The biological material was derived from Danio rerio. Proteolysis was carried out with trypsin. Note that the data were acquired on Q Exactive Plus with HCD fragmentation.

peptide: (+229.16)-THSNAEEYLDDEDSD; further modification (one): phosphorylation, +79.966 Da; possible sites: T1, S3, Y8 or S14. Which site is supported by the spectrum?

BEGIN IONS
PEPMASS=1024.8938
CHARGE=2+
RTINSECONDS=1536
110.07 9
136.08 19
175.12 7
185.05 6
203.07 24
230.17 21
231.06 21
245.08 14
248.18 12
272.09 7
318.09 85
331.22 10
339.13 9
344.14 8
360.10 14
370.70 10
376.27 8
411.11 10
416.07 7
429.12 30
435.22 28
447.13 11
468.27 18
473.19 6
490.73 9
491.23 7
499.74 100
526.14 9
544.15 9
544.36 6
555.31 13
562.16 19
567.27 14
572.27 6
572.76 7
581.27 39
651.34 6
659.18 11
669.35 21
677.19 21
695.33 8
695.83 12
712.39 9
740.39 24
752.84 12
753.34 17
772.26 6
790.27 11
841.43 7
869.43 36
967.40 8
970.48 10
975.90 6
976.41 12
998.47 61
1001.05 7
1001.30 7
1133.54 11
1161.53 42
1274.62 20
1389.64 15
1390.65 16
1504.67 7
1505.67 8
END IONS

For b8²⁺ at 581.27, b8 at 1161.53 and b9 at 1274.62, S14 gives a match and placement on Y8 gives none. The assignment to S14 agrees with b7²⁺ at 499.74, b7 at 998.47 and b8 at 1161.53, while the assignment to S3 does not. S14 fits b7²⁺ at 499.74, b7 at 998.47 and b8 at 1161.53; the alternative, T1, fails to. site: S14 | peptide: (+229.16)-THSNAEEYLDDEDS(+79.97)D.

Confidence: firm, 99%
Annotation: y3 (416.07), b1 (331.22), b2 (468.27), b3 (555.31), b4 (669.35), b5 (740.39), b6 (869.43), b7 (998.47), b7²⁺ (499.74), b8 (1161.53), b8²⁺ (581.27), b9 (1274.62), b10 (1389.64), b10²⁺ (695.33), b11 (1504.67), b11²⁺ (752.84), y2-H3PO4 (203.07), y3-H3PO4 (318.09), y4-H3PO4 (447.13), y5-H3PO4 (562.16), y6-H3PO4 (677.19), y7-H3PO4 (790.27), b4-H2O (651.34), b7-H2O²⁺ (490.73), b7-NH3²⁺ (491.23), b8-H2O²⁺ (572.27), b8-NH3²⁺ (572.76), a5 (712.39), a6 (841.43), a7 (970.48), a8 (1133.54), p-H3PO4²⁺ (975.90), int(DD) (231.06), int(DE) (245.08), int(LDD) (344.14), int(DDE) (360.10), int(LDDE) (473.19), imm. H (110.07), imm. Y (136.08), whole tag (230.17), b10²⁺ 13C (695.83), b11²⁺ 13C (753.34), b10 13C (1390.65), b11 13C (1505.67)